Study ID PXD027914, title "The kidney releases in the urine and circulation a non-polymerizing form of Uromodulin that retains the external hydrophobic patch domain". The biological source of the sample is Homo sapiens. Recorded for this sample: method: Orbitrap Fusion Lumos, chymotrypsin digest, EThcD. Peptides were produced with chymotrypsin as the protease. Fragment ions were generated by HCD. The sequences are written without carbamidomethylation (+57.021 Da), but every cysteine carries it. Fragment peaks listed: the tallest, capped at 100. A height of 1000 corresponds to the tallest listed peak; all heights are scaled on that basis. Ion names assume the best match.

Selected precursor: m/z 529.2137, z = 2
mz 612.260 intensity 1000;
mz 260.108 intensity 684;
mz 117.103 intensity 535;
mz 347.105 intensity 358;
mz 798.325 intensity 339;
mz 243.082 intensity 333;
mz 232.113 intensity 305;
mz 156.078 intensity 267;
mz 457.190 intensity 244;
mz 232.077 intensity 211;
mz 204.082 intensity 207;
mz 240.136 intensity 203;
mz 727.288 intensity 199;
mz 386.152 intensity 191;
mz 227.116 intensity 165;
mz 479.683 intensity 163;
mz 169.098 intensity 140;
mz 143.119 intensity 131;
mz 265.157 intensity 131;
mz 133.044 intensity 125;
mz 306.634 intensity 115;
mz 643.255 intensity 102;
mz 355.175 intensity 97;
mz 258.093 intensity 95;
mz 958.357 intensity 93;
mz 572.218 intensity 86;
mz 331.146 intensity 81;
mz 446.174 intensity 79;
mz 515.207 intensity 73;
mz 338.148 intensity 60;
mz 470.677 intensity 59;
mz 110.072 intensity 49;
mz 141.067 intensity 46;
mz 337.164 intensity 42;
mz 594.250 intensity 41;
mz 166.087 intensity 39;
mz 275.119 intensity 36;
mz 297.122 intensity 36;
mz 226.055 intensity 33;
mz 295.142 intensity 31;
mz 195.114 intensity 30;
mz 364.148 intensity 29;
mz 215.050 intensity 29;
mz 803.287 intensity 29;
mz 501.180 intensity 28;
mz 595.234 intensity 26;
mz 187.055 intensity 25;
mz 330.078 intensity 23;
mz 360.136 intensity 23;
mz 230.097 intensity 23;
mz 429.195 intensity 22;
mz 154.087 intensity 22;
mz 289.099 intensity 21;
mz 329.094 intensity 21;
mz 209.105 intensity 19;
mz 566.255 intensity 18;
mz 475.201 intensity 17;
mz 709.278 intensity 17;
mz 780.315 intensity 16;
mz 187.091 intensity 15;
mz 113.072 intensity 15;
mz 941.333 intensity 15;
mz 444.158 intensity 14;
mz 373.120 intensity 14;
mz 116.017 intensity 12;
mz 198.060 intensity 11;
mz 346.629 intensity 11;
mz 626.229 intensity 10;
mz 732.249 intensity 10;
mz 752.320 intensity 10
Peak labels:
612.260,y5
260.108,b2
347.105,int CAD
798.325,y7
232.113,a2
156.078,y1
457.190,int PCQA
232.077,int CA
204.082,int CA-CO
727.288,y6
386.152,int PCQ
227.116,y2
479.683,y8++
133.044,immonium C(cam)
306.634,y5++
355.175,y3
258.093,int PC
958.357,y8
331.146,b3
446.174,b4
515.207,y4
338.148,y3-NH3
470.677,y8-H2O++
110.072,immonium H
337.164,y3-H2O
364.148,y6++
501.180,int DPCQ
595.234,y5-NH3
360.136,int CQA
230.097,int PC-CO
289.099,int CQ
209.105,y2-H2O
709.278,y6-H2O
780.315,y7-H2O
941.333,y8-NH3
444.158,int CADP
373.120,int DPC
Best hit: VCADPCQAH
Assignment confidence: 99%
Formula: C41H64N14O15S2; Theoretical neutral mass: 1056.4117 Da; Precursor error: +1.1 ppm; Share of listed intensity explained: 71%; Bond coverage: 8 of 8; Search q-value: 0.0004; Measured neutral mass: 1056.413 Da; Termini: one end was not made by the enzyme; Order taken from the database: none